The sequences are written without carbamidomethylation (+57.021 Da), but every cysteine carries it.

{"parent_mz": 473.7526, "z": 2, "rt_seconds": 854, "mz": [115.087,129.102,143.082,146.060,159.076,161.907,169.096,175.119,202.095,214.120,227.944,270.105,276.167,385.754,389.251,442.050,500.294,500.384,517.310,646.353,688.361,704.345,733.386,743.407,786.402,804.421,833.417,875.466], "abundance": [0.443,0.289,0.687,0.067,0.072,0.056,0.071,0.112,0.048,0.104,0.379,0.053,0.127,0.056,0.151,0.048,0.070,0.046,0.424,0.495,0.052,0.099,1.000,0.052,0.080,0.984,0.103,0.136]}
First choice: AAASEQLTR - 99%
PTMs: none
Precursor error: +2.8 ppm
Matched intensity: 75%
Bonds covered: 8 of 8
Order not shown by the fragments: none
Fragment assignments: a2 115.087, b2 143.082, int. AS 159.076, y1 175.119, b3 214.120, y2 276.167, y3 389.251, y4 517.310, y5 646.353, y6 733.386, y7 804.421, y8 875.466

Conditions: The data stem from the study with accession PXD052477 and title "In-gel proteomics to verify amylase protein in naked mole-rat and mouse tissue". The study covers Mus musculus and Heterocephalus glaber. The study asks how naked mole-rat hearts handle glycogen under anoxia and whether amylase protein is present in naked mole-rat and mouse organs. Heart, liver and brain homogenates from both species were separated by SDS-PAGE, and bands in the expected amylase size ranges were excised and analysed by proteomics to verify amylase. Experimental condition: extract: in-gel tryptic digest. Proteins were subjected to digestion with trypsin. Spectra were acquired by HCD fragmentation; the instrument was Orbitrap Exploris 480.